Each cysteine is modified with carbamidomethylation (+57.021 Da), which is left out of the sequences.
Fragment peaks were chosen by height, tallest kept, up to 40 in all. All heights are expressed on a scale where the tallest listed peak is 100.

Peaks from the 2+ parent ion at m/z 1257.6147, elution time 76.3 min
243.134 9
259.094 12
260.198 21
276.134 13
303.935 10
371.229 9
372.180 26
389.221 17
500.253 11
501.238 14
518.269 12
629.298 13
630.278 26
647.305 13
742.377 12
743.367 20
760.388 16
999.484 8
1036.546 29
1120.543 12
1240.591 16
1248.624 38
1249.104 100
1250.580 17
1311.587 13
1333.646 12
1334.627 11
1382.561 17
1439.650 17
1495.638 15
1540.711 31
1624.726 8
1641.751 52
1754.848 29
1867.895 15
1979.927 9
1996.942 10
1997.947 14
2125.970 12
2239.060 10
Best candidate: QFLEELLTTQCDRFSQEEIK
How sure: very strong
Lower-ranked matches: none
Theoretical neutral mass: 2513.2108 Da
Precursor mass error: +1.6 ppm
Bond coverage: 13 of 19
Measured neutral mass: 2513.215 Da
Fragment annotation: y_2 = 260.20; y_8 = 1036.55; y_10 = 1311.59; y_11 = 1439.65; y_12 = 1540.71; y_13 = 1641.75; y_14 = 1754.85; y_15 = 1867.90; y_18 = 2239.06; b_2 = 276.13; b_3 = 389.22; b_4 = 518.27; b_5 = 647.31; b_6 = 760.39; b_16 = 1996.94; b_17 = 2125.97; y_3-H2O = 371.23; y_13-NH3 = 1624.73; b_4-H2O = 500.25; b_4-NH3 = 501.24; b_5-H2O = 629.30; b_5-NH3 = 630.28; b_6-H2O = 742.38; b_6-NH3 = 743.37; b_16-NH3 = 1979.93; parent-H2O 2+ = 1248.62; parent-NH3 2+ = 1249.10; int(LE) = 243.13; int(EE) = 259.09; b_16 iso1 = 1997.95

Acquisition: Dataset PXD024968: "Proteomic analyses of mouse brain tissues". Sample species: Mus musculus. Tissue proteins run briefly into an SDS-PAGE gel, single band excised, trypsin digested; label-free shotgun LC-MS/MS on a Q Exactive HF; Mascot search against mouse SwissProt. Digestion enzyme: trypsin. MS2 spectra: HCD, acquired on Q Exactive HF.